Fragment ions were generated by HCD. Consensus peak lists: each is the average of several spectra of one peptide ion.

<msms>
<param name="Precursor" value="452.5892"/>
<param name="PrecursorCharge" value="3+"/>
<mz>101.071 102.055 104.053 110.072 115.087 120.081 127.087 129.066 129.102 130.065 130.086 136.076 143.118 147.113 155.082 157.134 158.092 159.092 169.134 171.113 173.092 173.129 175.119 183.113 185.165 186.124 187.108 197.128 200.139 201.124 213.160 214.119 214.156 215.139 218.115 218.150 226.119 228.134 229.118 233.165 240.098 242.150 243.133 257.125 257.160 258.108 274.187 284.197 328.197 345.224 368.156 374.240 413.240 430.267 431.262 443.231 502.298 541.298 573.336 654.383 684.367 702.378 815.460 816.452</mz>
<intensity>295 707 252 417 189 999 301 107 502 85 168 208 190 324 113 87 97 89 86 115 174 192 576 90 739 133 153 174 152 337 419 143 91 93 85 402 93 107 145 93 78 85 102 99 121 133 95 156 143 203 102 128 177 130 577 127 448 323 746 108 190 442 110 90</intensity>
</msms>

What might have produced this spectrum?
LVAEQIEAAGGVAK, 0.99

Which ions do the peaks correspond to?
573.336 (y7+) | 185.165 (a2+) | 102.055 (imm(E)) | 431.262 (y5+) | 129.102 (y1-H2O+) | 502.298 (y6+) | 702.378 (y8+) | 213.160 (b2+) | 218.150 (y2+) | 201.124 (y2-NH3+) | 147.113 (y1+) | 541.298 (b5+) | 101.071 (imm(Q)) | 684.367 (y8-H2O+) | 143.118 (int VA-CO) | 413.240 (b4+) | 130.086 (y1-NH3+) | 284.197 (b3+) | 200.139 (y2-H2O+) | 214.119 (int GGV) | 258.108 (int EQ) | 374.240 (y4+) | 171.113 (int VA) | 815.460 (y9+) | 654.383 (b6+) | 129.066 (int AG) | 228.134 (int GVA) | 243.133 (int IE) | 257.125 (int AAGG) | 215.139 (int IE-CO) | 214.156 (int QI-CO) | 816.452 (y9+ iso1) | 242.150 (int QI) | 240.098 (int EQ-H2O)

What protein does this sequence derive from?
Dihydroxy-acid dehydratase (ilvD, P05791), residues 59 to 72.

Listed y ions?
y1, y2, y4, y5, y6, y7, y8 and y9.

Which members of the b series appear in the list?
b2, b3, b4, b5 and b6.